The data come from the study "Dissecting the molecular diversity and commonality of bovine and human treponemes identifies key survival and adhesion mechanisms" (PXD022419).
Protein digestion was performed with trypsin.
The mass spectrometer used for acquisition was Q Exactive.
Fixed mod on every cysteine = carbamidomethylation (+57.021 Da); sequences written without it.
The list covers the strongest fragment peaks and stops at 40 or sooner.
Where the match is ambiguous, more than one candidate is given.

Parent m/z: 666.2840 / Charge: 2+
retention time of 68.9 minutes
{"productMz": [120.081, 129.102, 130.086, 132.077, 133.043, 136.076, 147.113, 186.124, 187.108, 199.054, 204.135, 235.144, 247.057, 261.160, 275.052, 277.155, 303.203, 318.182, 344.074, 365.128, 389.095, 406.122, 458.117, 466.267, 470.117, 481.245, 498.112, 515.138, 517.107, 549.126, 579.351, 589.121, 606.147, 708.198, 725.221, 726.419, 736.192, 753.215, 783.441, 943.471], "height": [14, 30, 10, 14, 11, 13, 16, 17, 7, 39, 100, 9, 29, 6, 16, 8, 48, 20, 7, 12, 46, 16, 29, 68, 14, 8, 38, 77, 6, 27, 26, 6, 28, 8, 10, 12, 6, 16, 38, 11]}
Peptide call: CMN[Ammonia-loss]CGFIYVGK [more likely than not, 65%]; something unlisted [less likely, 35%]
Observed mass: 1330.553 Da
Interpreted peaks: 147.113 y1 +K | 204.135 y2 +G | 303.203 y3 +V | 466.267 y4 +Y | 579.351 y5 +I | 726.419 y6 +F | 783.441 y7 +G | 943.471 y8 +C | 389.095 b3 +CMN[Ammonia-loss] | 549.126 b4 +C | 606.147 b5 +G | 753.215 b6 +F | 129.102 y1-H2O | 130.086 y1-NH3 | 186.124 y2-H2O | 187.108 y2-NH3 | 589.121 b5-NH3 | 736.192 b6-NH3 | 133.043 a1 | 725.221 a6 | 261.160 int FI | 277.155 int IY | 318.182 int GFI | 365.128 int CGF | 481.245 int GFIY | 120.081 immonium F | 136.076 immonium Y